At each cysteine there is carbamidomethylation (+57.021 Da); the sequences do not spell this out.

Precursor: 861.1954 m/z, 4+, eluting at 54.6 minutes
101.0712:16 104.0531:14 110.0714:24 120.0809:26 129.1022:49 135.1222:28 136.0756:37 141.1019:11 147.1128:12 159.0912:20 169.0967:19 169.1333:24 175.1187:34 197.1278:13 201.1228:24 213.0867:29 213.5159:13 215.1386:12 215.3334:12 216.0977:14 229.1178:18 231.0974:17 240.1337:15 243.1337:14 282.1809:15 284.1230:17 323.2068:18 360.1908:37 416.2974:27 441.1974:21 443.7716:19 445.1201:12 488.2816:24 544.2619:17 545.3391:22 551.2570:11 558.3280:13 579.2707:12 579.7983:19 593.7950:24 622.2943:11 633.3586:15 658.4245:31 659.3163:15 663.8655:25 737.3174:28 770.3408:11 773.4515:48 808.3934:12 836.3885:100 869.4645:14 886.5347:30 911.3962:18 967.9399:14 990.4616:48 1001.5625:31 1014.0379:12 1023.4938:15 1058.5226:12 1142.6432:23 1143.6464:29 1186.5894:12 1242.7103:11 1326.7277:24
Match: AGVGEHADVPGPVMVEEKLEAPDIDLDLELRK
Chance of being right: 99%
PTMs: none | Theoretical neutral mass: 3440.7497 Da | Precursor mass error: +0.8 ppm | Intensity explained: 63% | Bond coverage: 16 of 31 | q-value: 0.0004 | Order taken from the database: A1-H6, P10-G11, V15-A21, P22-I24, L30-R31
Matched peaks: y1+ at 147.1128; y3+ at 416.2974; y4+ at 545.3391; y5+ at 658.4245; y6+ at 773.4515; y7+ at 886.5347; y7++ at 443.7716; y8+ at 1001.5625; y11+ at 1326.7277; y11++ at 663.8655; y23+++ at 869.4645; b6+ at 551.2570; b7+ at 622.2943; b8+ at 737.3174; b9+ at 836.3885; b11+ at 990.4616; b12++ at 544.2619; b13+ at 1186.5894; b13++ at 593.7950; b14++ at 659.3163; b21++ at 1058.5226; y1-H2O+ at 129.1022; a2+ at 101.0712; a9+ at 808.3934; internal AP-CO at 141.1019; internal AP at 169.0967; internal VP-CO at 169.1333; internal VP at 197.1278; internal VE-CO at 201.1228; internal PD at 213.0867; internal LE-CO at 215.1386; internal VE at 229.1178; internal LE at 243.1337; internal APD at 284.1230; internal PDID at 441.1974; imm(M) at 104.0531; imm(H) at 110.0714

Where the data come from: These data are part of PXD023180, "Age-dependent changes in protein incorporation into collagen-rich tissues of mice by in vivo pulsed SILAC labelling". The sample analysed here came from Mus musculus. The sample: treatment: pulsed SILAC heavy lysine diet. Peptides were generated by digestion with trypsin. Ion dissociation was performed by HCD.